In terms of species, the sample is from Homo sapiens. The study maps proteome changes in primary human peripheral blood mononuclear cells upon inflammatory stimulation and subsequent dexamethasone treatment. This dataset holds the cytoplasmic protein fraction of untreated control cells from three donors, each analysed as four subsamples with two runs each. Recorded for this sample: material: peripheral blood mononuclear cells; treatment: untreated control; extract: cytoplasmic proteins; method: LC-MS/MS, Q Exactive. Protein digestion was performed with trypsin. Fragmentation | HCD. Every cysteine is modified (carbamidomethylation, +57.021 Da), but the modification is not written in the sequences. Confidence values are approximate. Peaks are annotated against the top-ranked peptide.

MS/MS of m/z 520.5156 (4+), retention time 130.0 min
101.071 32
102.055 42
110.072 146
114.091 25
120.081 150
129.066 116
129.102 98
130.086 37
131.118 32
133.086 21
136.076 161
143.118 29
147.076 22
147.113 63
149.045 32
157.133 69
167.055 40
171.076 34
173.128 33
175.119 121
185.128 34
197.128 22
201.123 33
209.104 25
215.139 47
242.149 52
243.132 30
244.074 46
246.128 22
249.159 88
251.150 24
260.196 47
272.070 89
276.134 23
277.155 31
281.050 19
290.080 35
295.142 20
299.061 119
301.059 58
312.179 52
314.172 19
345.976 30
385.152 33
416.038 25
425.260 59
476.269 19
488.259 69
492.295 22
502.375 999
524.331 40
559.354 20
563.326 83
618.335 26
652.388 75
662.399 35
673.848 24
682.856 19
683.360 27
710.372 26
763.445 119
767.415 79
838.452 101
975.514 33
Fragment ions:
- 175.119: y1 +R
- 312.179: y2 +H
- 425.260: y3 +I
- 524.331: y4 +V
- 652.388: y5 +Q
- 767.415: y6 +N(deam)
- 838.452: y7 +A
- 975.514: y8 +H
- 488.259: y8(2+)
- 618.335: y10(2+) +FL
- 682.856: y11(2+) +E
- 290.080: b2 +EC
- 673.848: y11-18(2+)
- 272.070: b2-18
- 385.152: b3-18
- 102.055: a1
- 314.172: internal ALE
- 101.071: imm Q
- 110.072: imm H
- 120.081: imm F
- 683.360: y11(2+) isotope
Best match: ECLQALEFLHAN(deam)QVIHR
Certainty: very likely
Modifications: deamidation on N12
Elemental formula: C91H143N27O27S
Source protein: Serine/threonine-protein kinase PAK 2 (PAK2, Q13177)
Position in protein: 351-367
Organism: Homo sapiens
Neutral mass: 2078.033 Da
Residues whose order the peaks leave open: E1-C2, L3-L6, F8-L9